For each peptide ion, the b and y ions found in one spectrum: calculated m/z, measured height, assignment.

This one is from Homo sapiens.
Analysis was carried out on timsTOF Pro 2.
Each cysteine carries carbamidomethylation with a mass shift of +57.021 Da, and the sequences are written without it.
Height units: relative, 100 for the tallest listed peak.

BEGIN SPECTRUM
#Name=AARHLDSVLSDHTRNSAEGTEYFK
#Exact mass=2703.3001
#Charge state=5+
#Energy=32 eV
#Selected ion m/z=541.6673
Mass Height label
294.181 12 y2
299.183 36 b3
376.196 100 b7 2+
425.730 60 b8 2+
436.242 39 b4
457.245 43 y3
482.272 33 b9 2+
549.326 39 b5
586.287 16 y4
651.310 33 y11 2+
651.831 52 b12 2+
664.353 22 b6
701.833 48 y12 2+
744.356 43 y6
751.385 65 b7
850.453 42 b8
873.399 44 y7
880.943 68 b16 2+
944.436 11 y8
980.983 16 b18 2+
1050.569 26 b10
1165.596 4 b11
END SPECTRUM

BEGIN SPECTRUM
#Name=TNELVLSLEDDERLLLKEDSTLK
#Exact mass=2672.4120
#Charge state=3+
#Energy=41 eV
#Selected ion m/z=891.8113
Mass Height label
345.140 58 b3
448.277 77 y4
458.225 65 b4
557.293 61 b5
670.377 58 b6
780.436 86 y13 2+
837.949 81 y14 2+
870.493 75 b8
902.470 56 y15 2+
933.525 57 y8
959.012 61 y16 2+
1002.528 77 y17 2+
1046.609 60 y9
1059.070 58 y18 2+
1108.605 93 y19 2+
1113.579 54 b19 2+
1114.563 60 b10
1165.147 53 y20 2+
1229.668 72 y21 2+
1286.689 100 y22 2+
END SPECTRUM

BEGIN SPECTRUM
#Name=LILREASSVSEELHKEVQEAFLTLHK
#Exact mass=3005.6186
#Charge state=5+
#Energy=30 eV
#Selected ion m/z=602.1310
Mass Height label
284.172 29 y2
306.197 36 y5 2+
340.259 30 b3
379.732 59 y6 2+
397.256 23 y3
415.250 38 y7 2+
435.756 37 b8 2+
498.303 66 y4
593.335 40 y10 2+
611.388 76 y5
625.403 31 b5
696.440 21 b6
721.904 44 y12 2+
758.456 32 y6
783.472 41 b7
790.433 42 y13 2+
829.493 100 y7
846.968 19 b15 2+
846.975 31 y14 2+
870.504 13 b8
911.489 28 b16 2+
911.497 35 y15 2+
958.536 26 y8
969.573 60 b9
976.018 44 y16 2+
1019.534 35 y17 2+
1025.052 24 b18 2+
1069.068 24 y18 2+
1185.647 24 b11
1314.690 17 b12
1314.705 4 y11
END SPECTRUM

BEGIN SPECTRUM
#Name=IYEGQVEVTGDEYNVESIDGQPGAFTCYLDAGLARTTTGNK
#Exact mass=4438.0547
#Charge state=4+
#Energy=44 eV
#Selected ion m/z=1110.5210
Mass Height label
318.177 100 y3
591.277 52 b5
690.346 50 b6
819.388 48 b7
871.431 28 y16 2+
918.457 69 b8
1008.994 46 y19 2+
1019.504 56 b9
1057.520 96 y20 2+
1076.526 36 b10
1121.550 38 y21 2+
1150.060 59 y22 2+
1207.574 72 y23 2+
1264.116 42 y24 2+
1307.632 79 y25 2+
1372.153 73 y26 2+
1421.688 55 y27 2+
1483.659 41 b13
END SPECTRUM

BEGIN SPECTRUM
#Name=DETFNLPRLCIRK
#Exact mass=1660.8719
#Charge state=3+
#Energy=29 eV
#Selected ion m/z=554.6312
Mass Height label
245.077 11 b2
346.124 3 b3
471.787 30 y7 2+
528.329 19 y8 2+
576.329 9 y4
585.350 56 y9 2+
658.885 19 y10 2+
689.413 1 y5
709.408 100 y11 2+
720.320 6 b6
773.930 7 y12 2+
END SPECTRUM

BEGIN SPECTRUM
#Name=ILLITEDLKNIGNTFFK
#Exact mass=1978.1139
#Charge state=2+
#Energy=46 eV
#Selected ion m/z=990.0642
Mass Height label
227.175 72 b2
340.259 84 b3
441.250 46 y3
453.344 48 b4
542.297 42 y4
554.391 27 b5
656.340 26 y5
683.434 43 b6
713.362 100 y6
798.461 88 b7
911.545 40 b8
940.489 27 y8
1068.584 30 y9
1181.668 17 y10
1266.767 26 b11
1296.695 39 y11
1425.737 19 y12
1437.831 37 b13
1526.785 4 y13
END SPECTRUM

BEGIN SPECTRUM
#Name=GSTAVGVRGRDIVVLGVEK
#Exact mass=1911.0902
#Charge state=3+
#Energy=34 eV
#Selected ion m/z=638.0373
Mass Height label
276.155 48 y2
317.146 100 b4
375.224 12 y3
432.245 12 y4
471.267 29 b10 2+
473.235 24 b6
528.781 50 b11 2+
545.329 23 y5
585.323 57 b12 2+
592.854 38 y11 2+
634.857 45 b13 2+
644.398 40 y6
670.904 45 y12 2+
684.391 48 b14 2+
728.405 31 b8
740.933 42 b15 2+
743.466 28 y7
748.949 47 y14 2+
769.444 79 b16 2+
798.483 25 y15 2+
818.978 86 b17 2+
834.002 36 y16 2+
856.550 16 y8
883.500 62 b18 2+
884.526 30 y17 2+
1169.639 27 b12
1268.707 39 b13
END SPECTRUM

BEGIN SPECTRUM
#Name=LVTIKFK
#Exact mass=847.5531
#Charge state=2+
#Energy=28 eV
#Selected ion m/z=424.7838
Mass Height label
294.181 27 y2
314.207 42 b3
422.276 29 y3
535.360 32 y4
636.408 100 y5
735.476 34 y6
END SPECTRUM